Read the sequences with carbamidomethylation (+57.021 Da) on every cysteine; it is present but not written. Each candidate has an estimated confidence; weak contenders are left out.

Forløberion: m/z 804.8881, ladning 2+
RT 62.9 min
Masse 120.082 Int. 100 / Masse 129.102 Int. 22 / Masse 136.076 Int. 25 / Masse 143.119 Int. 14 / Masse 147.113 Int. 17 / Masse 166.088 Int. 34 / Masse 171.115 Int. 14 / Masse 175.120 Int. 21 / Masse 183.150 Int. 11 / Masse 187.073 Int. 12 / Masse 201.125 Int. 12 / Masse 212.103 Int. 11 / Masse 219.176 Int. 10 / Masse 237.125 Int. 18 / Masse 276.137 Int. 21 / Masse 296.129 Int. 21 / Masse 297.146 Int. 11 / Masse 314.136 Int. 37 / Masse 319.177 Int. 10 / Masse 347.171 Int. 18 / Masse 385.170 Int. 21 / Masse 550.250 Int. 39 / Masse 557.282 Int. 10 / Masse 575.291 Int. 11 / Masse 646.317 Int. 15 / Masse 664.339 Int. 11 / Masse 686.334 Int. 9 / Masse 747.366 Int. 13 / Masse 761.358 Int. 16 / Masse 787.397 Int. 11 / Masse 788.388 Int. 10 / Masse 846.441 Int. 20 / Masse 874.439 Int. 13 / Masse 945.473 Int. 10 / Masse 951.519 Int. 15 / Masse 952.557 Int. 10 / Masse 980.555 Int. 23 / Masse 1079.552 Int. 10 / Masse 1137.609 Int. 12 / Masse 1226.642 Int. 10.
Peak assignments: 120.082 is Imm-F; 166.088 is y1+; 237.125 is y2+; 276.137 is b3+; 296.129 is int. PTD-H2O; 314.136 is int. PTD; 319.177 is a4+; 347.171 is b4+; 550.250 is y5+; 557.282 is b6-H2O+; 575.291 is b6+; 686.334 is b7-H2O+; 761.358 is b8+; 846.441 is a9+; 874.439 is b9+; 945.473 is b10+
Interpretation: AGFALDEGIANPTDAF
Confidence: 99%
Formula: C72H105N17O25 | Monoisotopic mass: 1607.7468 Da | Precursor mass error: +9.3 ppm | Explained intensity: 53% | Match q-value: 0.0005 | Observed mass: 1607.762 Da | Cleavage: one end was not made by the enzyme

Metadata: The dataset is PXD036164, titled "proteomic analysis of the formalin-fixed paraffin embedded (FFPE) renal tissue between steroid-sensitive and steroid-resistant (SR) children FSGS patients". Species of origin: Homo sapiens. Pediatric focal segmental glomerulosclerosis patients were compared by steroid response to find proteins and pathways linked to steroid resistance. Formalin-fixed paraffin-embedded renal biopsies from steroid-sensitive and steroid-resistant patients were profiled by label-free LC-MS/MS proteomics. Experimental condition: material: kidney biopsy, formalin-fixed paraffin-embedded; clinical group: focal segmental glomerulosclerosis (children). Protein cleavage by trypsin. Recorded with HCD fragmentation (instrument: Q Exactive HF).